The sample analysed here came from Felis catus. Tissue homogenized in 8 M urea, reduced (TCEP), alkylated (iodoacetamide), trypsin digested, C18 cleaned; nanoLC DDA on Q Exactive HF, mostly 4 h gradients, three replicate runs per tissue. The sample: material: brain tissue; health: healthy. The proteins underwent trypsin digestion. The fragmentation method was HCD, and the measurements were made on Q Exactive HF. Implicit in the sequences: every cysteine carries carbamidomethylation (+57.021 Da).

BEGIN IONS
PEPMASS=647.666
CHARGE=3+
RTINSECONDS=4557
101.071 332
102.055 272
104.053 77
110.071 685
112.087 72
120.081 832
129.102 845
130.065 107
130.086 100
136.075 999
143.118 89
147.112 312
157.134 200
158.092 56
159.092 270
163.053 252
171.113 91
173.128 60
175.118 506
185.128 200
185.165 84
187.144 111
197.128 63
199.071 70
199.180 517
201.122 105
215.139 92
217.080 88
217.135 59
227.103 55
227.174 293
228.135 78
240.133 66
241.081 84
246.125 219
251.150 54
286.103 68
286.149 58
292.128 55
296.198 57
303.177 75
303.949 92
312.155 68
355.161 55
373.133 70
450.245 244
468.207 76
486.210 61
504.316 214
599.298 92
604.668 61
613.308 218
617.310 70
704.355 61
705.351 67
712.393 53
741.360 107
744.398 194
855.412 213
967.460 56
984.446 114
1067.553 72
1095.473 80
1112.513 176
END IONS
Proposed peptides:
1. ILSSESLVQENQYFQR - 0.99
Theoretical neutral mass: 1939.9640 Da
Bonds covered: 10 of 15
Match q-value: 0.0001
From protein: Protein-arginine deiminase (PADI2, A0ABI8AK59)
Protein's organism: Felis catus
Neutral mass: 1939.976 Da
Residues the ladder does not order: S3-S6, L7-V8
Peak assignments:
immonium Q	101.071
immonium E	102.055
immonium R-NH3	112.087
immonium F	120.081
immonium Y	136.075
y1-NH3	158.092
internal-LS-CO	173.128
y1	175.118
internal-SE-H2O	199.071
a2	199.180
internal-LS	201.122
internal-SE	217.080
b2	227.174
internal-VQ	228.135
y2-NH3	286.149
internal-QY	292.128
b3-H2O	296.198
y2	303.177
y3	450.245
b6-H2O	599.298
y4	613.308
b6	617.310
b7-H2O	712.393
y5	741.360
y6	855.412
y7	984.446
y8-NH3	1095.473
y8	1112.513